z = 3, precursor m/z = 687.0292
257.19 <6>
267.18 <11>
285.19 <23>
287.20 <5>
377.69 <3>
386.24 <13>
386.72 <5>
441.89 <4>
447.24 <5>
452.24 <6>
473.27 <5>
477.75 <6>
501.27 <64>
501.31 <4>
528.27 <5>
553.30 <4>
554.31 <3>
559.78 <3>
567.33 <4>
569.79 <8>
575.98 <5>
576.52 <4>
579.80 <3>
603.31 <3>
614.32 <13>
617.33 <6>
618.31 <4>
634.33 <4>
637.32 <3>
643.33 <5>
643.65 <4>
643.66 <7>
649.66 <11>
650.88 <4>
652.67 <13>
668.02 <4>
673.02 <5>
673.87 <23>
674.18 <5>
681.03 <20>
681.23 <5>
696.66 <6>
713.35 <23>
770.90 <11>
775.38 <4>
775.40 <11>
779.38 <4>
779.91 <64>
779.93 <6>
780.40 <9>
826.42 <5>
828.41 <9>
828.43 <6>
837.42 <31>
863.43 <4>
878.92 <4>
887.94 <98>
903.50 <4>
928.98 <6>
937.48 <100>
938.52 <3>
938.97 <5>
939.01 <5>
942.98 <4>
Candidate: GKVTDPDIQTTKGRDLDSL
Assignment confidence: very high
Molecular formula: C86H147N25O33
Mass error: +3.1 ppm
Share of listed intensity explained: 75%
Bonds covered: 12 of 18
Protein's organism: Mus musculus
Measured neutral mass: 2058.066 Da
Residues the ladder does not order: P6-D7, G13-D15, L16-L19
Fragment annotation: 267.18: b_3-H2O, 285.19: b_3, 386.24: b_4, 447.24: y_4, 452.24: y_8^2, 473.27: a_5, 477.75: b_9^2, 501.27: b_5, 528.27: b_10^2, 553.30: y_10^2, 569.79: b_11-H2O^2, 617.33: y_11^2, 634.33: b_12-NH3^2, 668.02: y_18^3, 673.87: y_12^2, 681.03: precursor-H2O^3, 713.35: b_7, 770.90: y_14-H2O^2, 775.40: y_7, 779.91: y_14^2, 826.42: b_8, 828.41: y_15-H2O^2, 837.42: y_15^2, 878.92: y_16-H2O^2, 887.94: y_16^2, 903.50: y_8, 928.98: y_17-NH3^2, 937.48: y_17^2

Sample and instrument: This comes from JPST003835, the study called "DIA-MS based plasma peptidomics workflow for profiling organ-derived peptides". The sample originates from Mus musculus. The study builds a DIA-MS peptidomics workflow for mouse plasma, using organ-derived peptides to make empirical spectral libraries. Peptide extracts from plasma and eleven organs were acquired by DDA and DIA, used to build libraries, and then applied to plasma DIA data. The sample: material: pancreas; extract: endogenous peptide extract. No enzymatic digestion preceded the measurement of these peptides. The spectra were recorded on timsTOF HT.